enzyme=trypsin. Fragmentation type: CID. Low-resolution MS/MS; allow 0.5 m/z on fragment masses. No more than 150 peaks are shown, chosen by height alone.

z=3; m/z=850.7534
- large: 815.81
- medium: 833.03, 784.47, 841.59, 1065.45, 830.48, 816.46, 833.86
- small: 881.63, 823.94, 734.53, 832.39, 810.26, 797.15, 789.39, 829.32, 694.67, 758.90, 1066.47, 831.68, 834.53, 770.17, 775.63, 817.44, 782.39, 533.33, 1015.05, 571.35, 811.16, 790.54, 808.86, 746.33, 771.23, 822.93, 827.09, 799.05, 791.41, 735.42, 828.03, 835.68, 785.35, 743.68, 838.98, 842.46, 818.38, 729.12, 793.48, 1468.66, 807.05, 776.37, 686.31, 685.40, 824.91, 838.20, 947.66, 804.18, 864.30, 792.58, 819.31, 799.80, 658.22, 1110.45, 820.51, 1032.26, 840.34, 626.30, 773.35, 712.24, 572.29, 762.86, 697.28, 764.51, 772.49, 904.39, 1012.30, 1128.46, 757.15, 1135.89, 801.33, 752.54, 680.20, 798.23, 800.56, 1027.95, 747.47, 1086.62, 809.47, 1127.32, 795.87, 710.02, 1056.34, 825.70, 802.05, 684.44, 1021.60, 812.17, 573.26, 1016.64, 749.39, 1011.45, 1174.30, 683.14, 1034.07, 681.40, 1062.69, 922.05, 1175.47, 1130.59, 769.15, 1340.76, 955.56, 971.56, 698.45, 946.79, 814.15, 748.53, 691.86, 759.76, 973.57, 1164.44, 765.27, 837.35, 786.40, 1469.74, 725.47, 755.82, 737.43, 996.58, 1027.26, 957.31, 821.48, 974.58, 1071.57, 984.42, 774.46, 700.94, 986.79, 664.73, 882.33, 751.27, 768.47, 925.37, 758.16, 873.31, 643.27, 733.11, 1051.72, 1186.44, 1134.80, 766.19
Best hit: ASQSNAVMPSNVISVPSEETISFR [90%]
PTMs: none; Mass error: -1.9 ppm; Explained intensity: 12%; Backbone bonds with an ion: 3 of 23; Precursor neutral mass: 2549.238 Da; Residues whose order the peaks leave open: A1-P9, N11-V15, P16-R24
Matched peaks: y15++ 833.03 | y9 1065.45 | y16++ or y7 881.63 | y15-H2O++ 823.94 | b15-H2O++ or y6-H2O 734.53 | b8 or y14++ 789.39 | y9 isotope 1066.47 | b10 973.57